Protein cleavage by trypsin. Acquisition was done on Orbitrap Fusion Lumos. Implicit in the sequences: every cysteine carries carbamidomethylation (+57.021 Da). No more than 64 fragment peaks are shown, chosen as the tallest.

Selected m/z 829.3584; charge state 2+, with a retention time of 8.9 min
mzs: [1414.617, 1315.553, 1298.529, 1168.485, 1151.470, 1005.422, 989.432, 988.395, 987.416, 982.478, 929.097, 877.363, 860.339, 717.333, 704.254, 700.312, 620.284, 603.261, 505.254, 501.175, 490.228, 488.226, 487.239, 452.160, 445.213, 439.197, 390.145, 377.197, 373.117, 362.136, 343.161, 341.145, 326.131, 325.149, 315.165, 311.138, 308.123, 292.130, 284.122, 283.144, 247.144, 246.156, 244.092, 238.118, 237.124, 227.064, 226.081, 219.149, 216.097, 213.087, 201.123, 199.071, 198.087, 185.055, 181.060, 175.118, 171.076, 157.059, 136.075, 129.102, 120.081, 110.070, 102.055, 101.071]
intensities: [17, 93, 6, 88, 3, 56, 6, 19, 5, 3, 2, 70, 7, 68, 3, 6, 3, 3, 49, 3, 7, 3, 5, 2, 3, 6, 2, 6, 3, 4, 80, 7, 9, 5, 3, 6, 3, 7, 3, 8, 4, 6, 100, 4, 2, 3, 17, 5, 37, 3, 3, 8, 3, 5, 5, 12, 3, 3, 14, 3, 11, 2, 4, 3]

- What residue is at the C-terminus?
  R, arginine.

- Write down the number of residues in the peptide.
  The peptide is 13 residues long.

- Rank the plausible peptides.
  NEVFYQCPDQMAR
P(correct): 99%

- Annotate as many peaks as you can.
  imm Q at 101.071 | imm E at 102.055 | imm F at 120.081 | imm Y at 136.075 | y1 at 175.118 | internal-PD at 213.087 | a2 at 216.097 | internal-VF-CO at 219.149 | b2-H2O at 226.081 | b2-NH3 at 227.064 | b2 at 244.092 | y2 at 246.156 | internal-VF at 247.144 | internal-FY-CO at 283.144 | internal-YQ at 292.130 | internal-FY at 311.138 | a3 at 315.165 | b3-H2O at 325.149 | b3-NH3 at 326.131 | internal-PDQ at 341.145 | b3 at 343.161 | internal-CPD at 373.117 | y3 at 377.197 | internal-FYQ at 439.197 | internal-YQC at 452.160 | y4-NH3 at 488.226 | b4 at 490.228 | internal-QCPD at 501.175 | y4 at 505.254 | y5 at 620.284 | y6-NH3 at 700.312 | y6 at 717.333 | y7-NH3 at 860.339 | y7 at 877.363 | y8-H2O at 987.416 | y8-NH3 at 988.395 | y8 at 1005.422 | y9 at 1168.485 | y10-NH3 at 1298.529 | y10 at 1315.553 | y11 at 1414.617

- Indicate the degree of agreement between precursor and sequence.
  Against the calculated m/z of 829.3585, the error is -0.1 ppm.

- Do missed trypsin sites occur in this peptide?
  It has none.